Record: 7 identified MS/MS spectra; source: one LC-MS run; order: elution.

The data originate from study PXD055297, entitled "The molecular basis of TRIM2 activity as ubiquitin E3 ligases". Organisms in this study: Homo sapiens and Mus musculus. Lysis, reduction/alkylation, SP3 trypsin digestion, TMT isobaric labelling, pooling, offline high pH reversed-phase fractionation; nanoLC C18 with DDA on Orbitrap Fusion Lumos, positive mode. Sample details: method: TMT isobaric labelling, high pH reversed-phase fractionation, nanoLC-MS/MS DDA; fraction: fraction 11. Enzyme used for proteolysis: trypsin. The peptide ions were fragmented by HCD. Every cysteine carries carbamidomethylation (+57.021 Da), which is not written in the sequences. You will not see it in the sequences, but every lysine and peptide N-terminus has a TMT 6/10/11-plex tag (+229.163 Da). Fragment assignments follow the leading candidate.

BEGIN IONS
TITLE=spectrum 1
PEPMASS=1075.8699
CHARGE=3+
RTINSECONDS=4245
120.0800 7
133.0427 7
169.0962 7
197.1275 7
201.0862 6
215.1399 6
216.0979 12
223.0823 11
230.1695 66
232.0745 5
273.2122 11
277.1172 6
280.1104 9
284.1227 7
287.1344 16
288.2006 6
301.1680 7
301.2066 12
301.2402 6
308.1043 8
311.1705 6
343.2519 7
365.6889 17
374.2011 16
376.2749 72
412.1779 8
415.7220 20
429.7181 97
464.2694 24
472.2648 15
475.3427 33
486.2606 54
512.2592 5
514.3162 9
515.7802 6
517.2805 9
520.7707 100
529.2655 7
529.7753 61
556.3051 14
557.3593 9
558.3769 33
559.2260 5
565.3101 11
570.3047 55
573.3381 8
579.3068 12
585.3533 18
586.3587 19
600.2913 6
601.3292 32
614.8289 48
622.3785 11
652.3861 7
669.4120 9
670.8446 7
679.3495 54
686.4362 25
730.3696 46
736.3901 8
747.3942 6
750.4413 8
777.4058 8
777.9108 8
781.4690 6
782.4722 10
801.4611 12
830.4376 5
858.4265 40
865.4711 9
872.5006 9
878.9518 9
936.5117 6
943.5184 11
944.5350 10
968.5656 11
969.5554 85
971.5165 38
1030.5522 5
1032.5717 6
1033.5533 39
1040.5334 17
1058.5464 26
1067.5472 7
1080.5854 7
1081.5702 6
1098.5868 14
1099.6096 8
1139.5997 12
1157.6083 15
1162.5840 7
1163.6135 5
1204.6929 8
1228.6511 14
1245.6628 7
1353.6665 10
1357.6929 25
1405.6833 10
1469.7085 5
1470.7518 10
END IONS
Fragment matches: 376.2749 is y1 +K; 475.3427 is y2 +V; 622.3785 is y3 +M[Oxidation]; 750.4413 is y4 +Q; 865.4711 is y5 +N[Deamidated]; 1033.5533 is y7 +PA; 517.2805 is y7++; 301.2066 is b1 +A; 464.2694 is b2 +Y; 601.3292 is b3 +H; 301.1680 is b3++; 730.3696 is b4 +E; 365.6889 is b4++; 858.4265 is b5 +Q; 429.7181 is b5++; 971.5165 is b6 +L; 486.2606 is b6++; 1058.5464 is b7 +S; 529.7753 is b7++; 1157.6083 is b8 +V; 579.3068 is b8++; 1228.6511 is b9 +A; 614.8289 is b9++; 1357.6929 is b10 +E; 679.3495 is b10++; 878.9518 is b14++; 558.3769 is y3-CH4SO; 686.4362 is y4-CH4SO; 801.4611 is y5-CH4SO; 872.5006 is y6-CH4SO; 969.5554 is y7-CH4SO; 1245.6628 is y9-CH4SO; 1040.5334 is b7-H2O; 520.7707 is b7-H2O++; 1139.5997 is b8-H2O; 570.3047 is b8-H2O++; 777.4058 is b12-H2O++; 273.2122 is a1; 573.3381 is a3; 830.4376 is a5; 943.5184 is a6; 1030.5522 is a7; 169.0962 is internal-PA; 197.1275 is internal-IT-H2O; 201.0862 is internal-AE; 215.1399 is internal-IT; 216.0979 is internal-TN; 232.0745 is internal-AC; 277.1172 is internal-FE; 280.1104 is internal-CF-CO; 284.1227 is internal-PAN[Deamidated]; 287.1344 is internal-TNA; 308.1043 is internal-CF; 120.0800 is immonium F; 133.0427 is immonium C(cam); 230.1695 is tag ion; 777.9108 is b12-H2O++ isotope
Match: AYHEQLSVAEITNACFEPAN[Deamidated]QM[Oxidation]VK (prob. 0.95)
Theoretical neutral mass: 3224.5888 Da

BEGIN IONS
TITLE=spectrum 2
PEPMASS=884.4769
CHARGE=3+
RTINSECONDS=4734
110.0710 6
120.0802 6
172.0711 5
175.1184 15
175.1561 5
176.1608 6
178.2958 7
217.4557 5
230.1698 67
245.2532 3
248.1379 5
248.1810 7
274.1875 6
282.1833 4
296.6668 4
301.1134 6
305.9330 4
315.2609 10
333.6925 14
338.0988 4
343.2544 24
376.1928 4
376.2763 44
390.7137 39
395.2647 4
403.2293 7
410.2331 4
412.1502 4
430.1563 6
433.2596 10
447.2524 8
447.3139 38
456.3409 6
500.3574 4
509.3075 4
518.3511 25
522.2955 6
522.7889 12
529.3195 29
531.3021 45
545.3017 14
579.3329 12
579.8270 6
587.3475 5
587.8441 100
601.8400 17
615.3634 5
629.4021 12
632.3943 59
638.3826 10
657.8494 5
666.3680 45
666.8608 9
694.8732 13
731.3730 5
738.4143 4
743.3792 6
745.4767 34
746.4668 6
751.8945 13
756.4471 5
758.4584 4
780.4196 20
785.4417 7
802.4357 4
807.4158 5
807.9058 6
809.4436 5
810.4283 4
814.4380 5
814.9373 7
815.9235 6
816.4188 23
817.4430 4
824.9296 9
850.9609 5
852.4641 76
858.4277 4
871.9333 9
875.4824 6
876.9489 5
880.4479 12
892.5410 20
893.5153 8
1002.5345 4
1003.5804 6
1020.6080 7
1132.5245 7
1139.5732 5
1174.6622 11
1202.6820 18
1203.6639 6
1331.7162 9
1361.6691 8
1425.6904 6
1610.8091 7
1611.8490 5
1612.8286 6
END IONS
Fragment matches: 376.2763 is y1 +K; 447.3139 is y2 +A; 518.3511 is y3 +A; 632.3943 is y4 +N; 745.4767 is y5 +I; 892.5410 is y6 +F; 1020.6080 is y7 +Q; 343.2544 is b1 +L; 529.3195 is b3 +GE; 333.6925 is b4++ +H; 780.4196 is b5 +N; 390.7137 is b5++; 893.5153 is b6 +I; 447.2524 is b6++; 545.3017 is b8++ +D[Dehydrated]V; 1202.6820 is b9 +L; 601.8400 is b9++; 1331.7162 is b10 +E; 694.8732 is b11++ +G; 751.8945 is b12++ +N; 816.4188 is b13++ +E; 880.4479 is b14++ +Q; 615.3634 is y4-NH3; 1003.5804 is y7-NH3; 657.8494 is b10-NH3++; 743.3792 is b12-NH3++; 807.4158 is b13-H2O++; 807.9058 is b13-NH3++; 871.9333 is b14-NH3++; 315.2609 is a1; 172.0711 is internal-GN; 301.1134 is internal-EGN; 430.1563 is internal-EGNE; 110.0710 is immonium H; 120.0802 is immonium F; 230.1698 is tag ion
Match: LGEHNID[Dehydrated]VLEGNEQFINAAK (prob. 0.85)
Theoretical neutral mass: 2650.4121 Da

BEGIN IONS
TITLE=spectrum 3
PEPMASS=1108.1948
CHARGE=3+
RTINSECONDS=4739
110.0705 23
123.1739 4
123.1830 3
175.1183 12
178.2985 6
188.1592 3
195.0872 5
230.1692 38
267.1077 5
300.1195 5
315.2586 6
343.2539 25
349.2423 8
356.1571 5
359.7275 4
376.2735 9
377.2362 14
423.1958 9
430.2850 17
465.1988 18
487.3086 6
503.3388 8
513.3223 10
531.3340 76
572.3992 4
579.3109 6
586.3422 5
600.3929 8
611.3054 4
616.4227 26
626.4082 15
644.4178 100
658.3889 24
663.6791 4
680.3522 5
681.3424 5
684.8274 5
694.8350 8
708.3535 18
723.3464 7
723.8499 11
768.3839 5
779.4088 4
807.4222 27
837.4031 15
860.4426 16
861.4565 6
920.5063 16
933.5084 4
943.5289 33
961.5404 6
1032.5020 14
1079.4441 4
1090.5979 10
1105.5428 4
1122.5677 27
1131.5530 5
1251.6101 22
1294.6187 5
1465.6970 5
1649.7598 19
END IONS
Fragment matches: 175.1183 is y1 +R; 658.3889 is y5; 860.4426 is y7 +SD; 1032.5020 is y9 +GD; 1131.5530 is y10 +V; 1294.6187 is y11 +Y; 1465.6970 is y13 +GN; 1649.7598 is y15 +PS; 377.2362 is b1 +F; 579.3109 is b2 +W[Oxidation]; 708.3535 is b3 +E; 807.4222 is b4 +V; 920.5063 is b5 +I; 1122.5677 is b7 +SD; 1251.6101 is b8 +E; 694.8350 is b9++ +H; 723.3464 is b10++ +G; 837.4031 is b12++ +ID; 349.2423 is a1; 680.3522 is a3; 300.1195 is internal-DPS; 356.1571 is internal-PSGN; 423.1958 is internal-HGID; 110.0705 is immonium H; 230.1692 is tag ion; 723.8499 is b10++ isotope
Match: FW[Oxidation]EVISDEHGIDPSGNYVGDSDLQLER (prob. 0.90)
Theoretical neutral mass: 3321.5629 Da

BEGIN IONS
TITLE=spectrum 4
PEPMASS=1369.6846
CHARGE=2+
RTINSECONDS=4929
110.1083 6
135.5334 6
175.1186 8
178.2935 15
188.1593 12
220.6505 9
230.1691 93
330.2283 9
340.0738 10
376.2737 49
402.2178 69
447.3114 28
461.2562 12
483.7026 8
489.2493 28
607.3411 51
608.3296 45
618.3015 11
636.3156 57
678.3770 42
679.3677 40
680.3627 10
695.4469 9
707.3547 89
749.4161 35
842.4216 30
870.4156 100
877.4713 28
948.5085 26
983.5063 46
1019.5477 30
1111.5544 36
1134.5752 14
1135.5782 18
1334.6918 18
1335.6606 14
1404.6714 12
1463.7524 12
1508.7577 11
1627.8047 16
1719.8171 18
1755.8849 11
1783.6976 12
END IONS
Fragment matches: 376.2737 is y1 +K; 447.3114 is y2 +A; 607.3411 is y3 +C; 678.3770 is y4 +A; 749.4161 is y5 +A; 877.4713 is y6 +Q; 948.5085 is y7 +A; 1019.5477 is y8 +A; 1134.5752 is y9 +D; 1334.6918 is y11 +SL; 402.2178 is b2 +GD; 489.2493 is b3 +S; 636.3156 is b4 +F; 707.3547 is b5 +A; 870.4156 is b6 +Y; 983.5063 is b7 +I; 1111.5544 is b8 +Q; 618.3015 is b4-H2O; 461.2562 is a3; 842.4216 is a6; 230.1691 is tag ion; 1135.5782 is y9 isotope
Match: GDSFAYIQYESLDAAQAACAK picked at isotope +1 (prob. 0.99)
Theoretical neutral mass: 2736.3471 Da

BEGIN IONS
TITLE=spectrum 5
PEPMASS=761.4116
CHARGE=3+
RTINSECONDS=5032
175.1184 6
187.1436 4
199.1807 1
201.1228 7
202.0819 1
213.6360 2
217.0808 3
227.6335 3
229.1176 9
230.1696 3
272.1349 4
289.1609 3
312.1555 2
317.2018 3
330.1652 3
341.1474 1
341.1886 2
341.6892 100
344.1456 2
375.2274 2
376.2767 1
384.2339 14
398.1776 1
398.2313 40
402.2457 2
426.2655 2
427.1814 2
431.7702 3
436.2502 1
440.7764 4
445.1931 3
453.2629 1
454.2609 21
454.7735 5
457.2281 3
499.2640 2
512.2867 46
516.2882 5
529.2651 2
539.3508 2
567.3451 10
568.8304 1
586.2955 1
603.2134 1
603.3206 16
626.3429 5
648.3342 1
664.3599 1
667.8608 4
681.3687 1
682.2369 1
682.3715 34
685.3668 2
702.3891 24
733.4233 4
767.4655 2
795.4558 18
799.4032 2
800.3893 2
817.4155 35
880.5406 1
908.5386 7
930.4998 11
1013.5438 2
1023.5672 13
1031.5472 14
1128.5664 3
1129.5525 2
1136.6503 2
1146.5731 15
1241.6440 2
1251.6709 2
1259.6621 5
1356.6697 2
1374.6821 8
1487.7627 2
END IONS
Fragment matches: 175.1184 is y1 +R; 289.1609 is y2 +N; 402.2457 is y3 +L; 516.2882 is y4 +N; 603.3206 is y5 +S; 702.3891 is y6 +V; 817.4155 is y7 +D; 930.4998 is y8 +I; 1031.5472 is y9 +T; 1146.5731 is y10 +D; 1259.6621 is y11 +L; 1374.6821 is y12 +D; 1487.7627 is y13 +I; 317.2018 is b1 +S; 454.2609 is b2 +H; 227.6335 is b2++; 567.3451 is b3 +I; 682.3715 is b4 +D; 341.6892 is b4++; 795.4558 is b5 +L; 398.2313 is b5++; 908.5386 is b6 +I; 454.7735 is b6++; 1023.5672 is b7 +D; 512.2867 is b7++; 1136.6503 is b8 +L; 568.8304 is b8++; 1251.6709 is b9 +D; 626.3429 is b9++; 272.1349 is y2-NH3; 384.2339 is y3-H2O; 499.2640 is y4-NH3; 586.2955 is y5-NH3; 685.3668 is y6-NH3; 799.4032 is y7-H2O; 800.3893 is y7-NH3; 1013.5438 is y9-H2O; 1128.5664 is y10-H2O; 1129.5525 is y10-NH3; 1241.6440 is y11-H2O; 1356.6697 is y12-H2O; 436.2502 is b2-H2O; 664.3599 is b4-H2O; 667.8608 is b10-H2O++; 426.2655 is a2; 539.3508 is a3; 767.4655 is a5; 880.5406 is a6; 201.1228 is internal-ID-CO; 202.0819 is internal-SN; 217.0808 is internal-DT; 229.1176 is internal-ID; 312.1555 is internal-LDT-H2O; 330.1652 is internal-LDT; 344.1456 is internal-DLD; 445.1931 is internal-DLDT; 457.2281 is internal-DLID; 230.1696 is tag ion
Match: SHIDLIDLDTIDVSNLNR (prob. 0.99)
Theoretical neutral mass: 2281.2117 Da

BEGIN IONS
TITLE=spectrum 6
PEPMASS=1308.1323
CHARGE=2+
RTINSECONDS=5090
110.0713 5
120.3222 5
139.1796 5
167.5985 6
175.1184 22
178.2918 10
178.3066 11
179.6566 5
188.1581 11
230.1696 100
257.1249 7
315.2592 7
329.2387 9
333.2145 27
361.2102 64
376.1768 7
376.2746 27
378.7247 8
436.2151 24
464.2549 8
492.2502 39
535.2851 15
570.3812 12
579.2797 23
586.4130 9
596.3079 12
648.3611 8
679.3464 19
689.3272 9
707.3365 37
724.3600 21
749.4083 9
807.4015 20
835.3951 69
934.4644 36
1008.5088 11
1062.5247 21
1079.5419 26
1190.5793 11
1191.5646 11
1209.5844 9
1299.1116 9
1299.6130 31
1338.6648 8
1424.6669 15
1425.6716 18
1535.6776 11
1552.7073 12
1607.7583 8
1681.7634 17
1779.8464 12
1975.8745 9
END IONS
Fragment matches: 175.1184 is y1 +R; 436.2151 is y4 +SSS; 535.2851 is y5 +V; 648.3611 is y6 +L; 749.4083 is y7 +T; 1008.5088 is y9 +MQ; 1079.5419 is y10 +A; 1424.6669 is y13 +SEE; 1552.7073 is y14 +Q; 1779.8464 is y16 +VQ; 361.2102 is b1 +M; 492.2502 is b2 +M; 579.2797 is b3 +S; 707.3365 is b4 +Q; 835.3951 is b5 +Q; 934.4644 is b6 +V; 1062.5247 is b7 +Q; 1190.5793 is b8 +Q; 1535.6776 is b11 +SEE; 1191.5646 is y11-NH3; 689.3272 is b4-H2O; 333.2145 is a1; 464.2549 is a2; 679.3464 is a4; 807.4015 is a5; 1299.1116 is p-NH3++; 257.1249 is internal-QQ; 230.1696 is tag ion; 1299.6130 is p-NH3++ isotope; 1425.6716 is y13 isotope
Match: MMSQQVQQSEEAMQTLVSSSR picked at isotope +1 (prob. 0.99)
Theoretical neutral mass: 2613.2400 Da

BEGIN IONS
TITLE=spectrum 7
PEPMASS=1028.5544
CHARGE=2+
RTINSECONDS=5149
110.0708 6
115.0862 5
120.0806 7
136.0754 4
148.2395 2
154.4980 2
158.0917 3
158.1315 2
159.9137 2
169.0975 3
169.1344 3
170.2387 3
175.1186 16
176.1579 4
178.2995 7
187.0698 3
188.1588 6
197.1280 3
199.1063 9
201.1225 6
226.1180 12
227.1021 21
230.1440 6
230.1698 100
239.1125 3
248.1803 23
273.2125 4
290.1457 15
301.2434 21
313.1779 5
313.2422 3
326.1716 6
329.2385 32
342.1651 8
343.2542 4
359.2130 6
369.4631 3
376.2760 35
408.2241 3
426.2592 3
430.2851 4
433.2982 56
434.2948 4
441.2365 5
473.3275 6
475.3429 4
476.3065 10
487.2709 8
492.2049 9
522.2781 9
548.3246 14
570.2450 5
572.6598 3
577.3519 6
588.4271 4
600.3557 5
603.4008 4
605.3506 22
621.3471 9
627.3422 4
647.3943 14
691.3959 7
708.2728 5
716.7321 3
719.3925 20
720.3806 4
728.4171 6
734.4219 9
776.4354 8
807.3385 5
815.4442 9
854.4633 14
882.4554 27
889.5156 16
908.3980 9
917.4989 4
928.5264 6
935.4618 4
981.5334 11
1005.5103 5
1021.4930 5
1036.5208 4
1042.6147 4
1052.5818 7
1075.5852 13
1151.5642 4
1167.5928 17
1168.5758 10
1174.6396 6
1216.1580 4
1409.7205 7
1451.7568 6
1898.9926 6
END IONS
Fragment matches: 376.2760 is y1 +K; 433.2982 is y2 +G; 548.3246 is y3 +D; 647.3943 is y4 +V; 776.4354 is y5 +E; 889.5156 is y6 +I; 1075.5852 is y8 +AD; 1451.7568 is y11 +NYV; 329.2385 is b1 +V; 476.3065 is b2 +F; 605.3506 is b3 +E; 719.3925 is b4 +N; 882.4554 is b5 +Y; 981.5334 is b6 +V; 1167.5928 is b8 +AD; 1409.7205 is b10 +IE; 301.2434 is a1; 577.3519 is a3; 691.3959 is a4; 854.4633 is a5; 187.0698 is internal-AD; 120.0806 is immonium F; 136.0754 is immonium Y; 230.1698 is tag ion
Match: VFENYVADIEVDGK (prob. 0.99)
Theoretical neutral mass: 2055.0930 Da